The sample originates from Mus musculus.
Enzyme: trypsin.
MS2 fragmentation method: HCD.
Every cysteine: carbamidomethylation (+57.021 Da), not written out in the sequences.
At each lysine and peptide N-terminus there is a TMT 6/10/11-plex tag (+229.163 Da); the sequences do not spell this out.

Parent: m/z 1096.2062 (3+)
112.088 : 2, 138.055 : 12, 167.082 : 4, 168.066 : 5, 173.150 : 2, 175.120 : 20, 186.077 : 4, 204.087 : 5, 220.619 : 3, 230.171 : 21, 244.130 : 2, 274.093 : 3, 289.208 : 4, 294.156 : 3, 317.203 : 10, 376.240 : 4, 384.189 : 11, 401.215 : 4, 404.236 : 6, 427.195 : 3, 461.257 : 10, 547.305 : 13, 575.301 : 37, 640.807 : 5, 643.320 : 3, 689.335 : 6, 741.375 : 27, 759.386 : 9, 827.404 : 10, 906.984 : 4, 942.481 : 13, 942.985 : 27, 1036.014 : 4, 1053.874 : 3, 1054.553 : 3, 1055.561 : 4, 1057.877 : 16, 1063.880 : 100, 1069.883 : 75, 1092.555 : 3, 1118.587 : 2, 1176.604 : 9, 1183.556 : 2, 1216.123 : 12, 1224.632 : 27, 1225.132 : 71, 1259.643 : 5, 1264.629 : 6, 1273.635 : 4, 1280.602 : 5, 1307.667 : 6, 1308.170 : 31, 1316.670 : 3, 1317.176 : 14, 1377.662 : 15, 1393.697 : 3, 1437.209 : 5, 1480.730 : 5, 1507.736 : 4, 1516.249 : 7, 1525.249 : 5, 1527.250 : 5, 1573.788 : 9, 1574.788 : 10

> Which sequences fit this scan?
SSGNPS[Phospho]PPALGEGPRPVPPPCVPSGGGAPER
Probability correct: 0.99

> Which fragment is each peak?
imm(R-NH3) = 112.088, y1 = 175.120, whole tag = 230.171, a1 = 289.208, b1 = 317.203, a2 = 376.240, y3-NH3 = 384.189, y3 = 401.215, b2 = 404.236, PSGGGA internal = 427.195, b3 = 461.257, a4 = 547.305, b4 = 575.301, y13++ = 640.807, y7 = 643.320, y14++ = 689.335, b6-H3PO4 = 741.375, y9 = 827.404, y19++ = 942.481, y19++ M+1 = 942.985, y12 = 1183.556, y25-NH3++ = 1216.123, y25++ = 1224.632, y25++ M+1 = 1225.132, y13 = 1280.602, y27-H3PO4++ = 1307.667, y14 = 1377.662, y16 = 1573.788, y16 M+1 = 1574.788

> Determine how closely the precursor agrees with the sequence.
Taking 1096.2008 as the calculated m/z, the error equals +5.0 ppm.

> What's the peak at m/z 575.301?
m/z 575.301 = b4; the first 4 residues (SSGN), charge 1+.

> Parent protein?
Tetratricopeptide repeat protein 9A (Ttc9, Q3V038), residues 10 to 40.